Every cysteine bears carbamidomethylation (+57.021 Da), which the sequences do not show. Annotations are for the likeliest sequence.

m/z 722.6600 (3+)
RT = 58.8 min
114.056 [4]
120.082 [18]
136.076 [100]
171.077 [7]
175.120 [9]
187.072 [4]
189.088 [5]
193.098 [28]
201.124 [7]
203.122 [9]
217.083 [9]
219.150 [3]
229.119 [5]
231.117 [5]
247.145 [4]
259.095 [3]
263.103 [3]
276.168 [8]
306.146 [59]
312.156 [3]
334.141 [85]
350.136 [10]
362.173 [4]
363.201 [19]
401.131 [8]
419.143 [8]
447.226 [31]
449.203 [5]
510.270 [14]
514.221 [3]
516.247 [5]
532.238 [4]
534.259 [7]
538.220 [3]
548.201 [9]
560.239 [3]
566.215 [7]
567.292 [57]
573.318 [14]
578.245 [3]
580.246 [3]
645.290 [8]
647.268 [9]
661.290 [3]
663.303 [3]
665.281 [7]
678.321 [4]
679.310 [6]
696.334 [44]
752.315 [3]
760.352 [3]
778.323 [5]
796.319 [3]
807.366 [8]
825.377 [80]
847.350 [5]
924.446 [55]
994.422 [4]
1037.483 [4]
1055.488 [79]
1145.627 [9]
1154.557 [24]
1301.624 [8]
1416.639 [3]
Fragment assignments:
y1 +R: 175.120
y2 +T: 276.168
y3 +S: 363.201
y4 +F: 510.270
y5 +G: 567.292
y6 +E: 696.334
y7 +E: 825.377
y8 +V: 924.446
y9 +M: 1055.488
y10 +V: 1154.557
y11 +F: 1301.624
b1 +[Acetyl]-A: 114.056
b2 +G: 171.077
b3 +Y: 334.141
b4 +L: 447.226
b5 +S: 534.259
b6 +E: 663.303
y6-H2O: 678.321
y6-NH3: 679.310
y7-H2O: 807.366
y9-H2O: 1037.483
b5-H2O: 516.247
b6-H2O: 645.290
b8-H2O: 847.350
b9-H2O: 994.422
a3: 306.146
int(EG): 187.072
int(ST): 189.088
int(LS): 201.124
int(VM-CO): 203.122
int(SE): 217.083
int(FV-CO): 219.150
int(VE): 229.119
int(VM): 231.117
int(FV): 247.145
int(EE): 259.095
int(DF): 263.103
int(SDF): 350.136
int(DFV): 362.173
int(SESD): 419.143
int(SDFV): 449.203
Imm-F: 120.082
Imm-Y: 136.076
Suggested sequence: [Acetyl]-AGYLSESDFVMVEEGFSTR, high
Mods: acetylation on the N-terminus; Formula: C95H140N22O34S; Precursor error: -1.9 ppm; Intensity explained: 86%; Protein: Antizyme inhibitor 2 (AZIN2, Q96A70); Taxon: Homo sapiens; Observed mass: 2164.958 Da; Order taken from the database: S7-D8

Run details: Biological source: Homo sapiens. Proteolysis: trypsin. The fragments were produced by HCD.